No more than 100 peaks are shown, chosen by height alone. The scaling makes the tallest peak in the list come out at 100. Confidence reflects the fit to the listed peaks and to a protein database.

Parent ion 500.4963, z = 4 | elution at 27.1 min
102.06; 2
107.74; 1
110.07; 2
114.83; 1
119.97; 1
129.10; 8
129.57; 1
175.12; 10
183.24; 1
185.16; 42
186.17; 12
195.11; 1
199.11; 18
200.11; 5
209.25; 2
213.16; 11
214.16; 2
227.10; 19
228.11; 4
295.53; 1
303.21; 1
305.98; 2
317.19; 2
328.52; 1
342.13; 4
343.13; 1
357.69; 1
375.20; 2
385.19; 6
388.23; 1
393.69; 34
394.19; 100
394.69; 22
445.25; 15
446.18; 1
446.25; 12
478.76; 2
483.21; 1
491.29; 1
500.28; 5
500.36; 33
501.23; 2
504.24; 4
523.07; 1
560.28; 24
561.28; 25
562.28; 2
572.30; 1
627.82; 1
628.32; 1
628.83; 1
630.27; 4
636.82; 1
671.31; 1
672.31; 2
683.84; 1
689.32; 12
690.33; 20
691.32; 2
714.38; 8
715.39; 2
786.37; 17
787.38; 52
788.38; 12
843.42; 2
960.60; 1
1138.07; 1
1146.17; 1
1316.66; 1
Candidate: KGGEEEPEATKEPLEAER (confidence 90%)
Modifications: none
Molecular formula: C83H135N23O34
Calculated mass: 1997.9542 Da
Explained intensity: 7%
Backbone bonds with an ion: 8 of 17
Organism: Homo sapiens
Residues whose order the peaks leave open: K1-E6, A9-K11, P13-L14, A16-E17
What each peak is: Imm-E = 102.06 | y1 = 175.12 | y6++ = 357.69 | y3 = 375.20 | b5-H2O = 483.21 | y4 = 504.24 | y10++ = 572.30 | y11-H2O++ = 627.82 | y11-H2O++ isotope = 628.32 | b6 = 630.27 | y11++ = 636.82 | y6 = 714.38 | y6 isotope = 715.39 | y7 = 843.42
Probably co-isolated: VIPEDGAAAR/2 at m/z 499.77, with b2 = 213.16 | y3 = 317.19 | y4 = 388.23 | y5 = 445.25 | y6 = 560.28 | y7 = 689.32 | y8 = 786.37

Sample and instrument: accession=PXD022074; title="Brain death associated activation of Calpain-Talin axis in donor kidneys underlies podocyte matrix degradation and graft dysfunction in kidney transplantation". The sample analysed here came from Homo sapiens. Experimental condition: run type: fraction series; material: kidney cortex biopsy, pooled; fraction: gel slice 07. The peptides come from proteins digested with trypsin. These spectra were measured on Q Exactive HF.